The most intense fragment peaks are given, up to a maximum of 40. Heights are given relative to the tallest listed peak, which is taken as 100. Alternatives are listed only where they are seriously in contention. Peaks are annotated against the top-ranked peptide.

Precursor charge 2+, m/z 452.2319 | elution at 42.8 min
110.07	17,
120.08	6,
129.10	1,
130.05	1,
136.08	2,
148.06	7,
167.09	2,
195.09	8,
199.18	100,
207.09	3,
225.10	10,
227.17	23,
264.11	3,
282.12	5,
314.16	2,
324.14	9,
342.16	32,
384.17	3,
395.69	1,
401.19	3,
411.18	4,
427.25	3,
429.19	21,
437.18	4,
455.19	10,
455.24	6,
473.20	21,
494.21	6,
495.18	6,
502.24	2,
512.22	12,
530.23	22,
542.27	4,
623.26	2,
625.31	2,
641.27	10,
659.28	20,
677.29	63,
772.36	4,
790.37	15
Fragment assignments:
110.07,immonium H
120.08,immonium F
130.05,y1-H2O
148.06,y1
167.09,internal GH-CO
195.09,internal GH
199.18,a2
207.09,internal HS-H2O
225.10,internal HS
227.17,b2
264.11,internal GHS-H2O
282.12,internal GHS
342.16,internal FGH
395.69,y7 2+
429.19,internal FGHS
455.19,y4-H2O
455.24,internal LFGH
473.20,y4
659.28,y6-H2O
677.29,y6
772.36,y7-H2O
790.37,y7
Suggested sequence: LLFGHSTE (99%)
Modified residues: none
Bonds covered: 4 of 7
Taxon: Homo sapiens
Neutral mass: 902.449 Da

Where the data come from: The sample under study is from Homo sapiens. MS2 fragmentation method: HCD.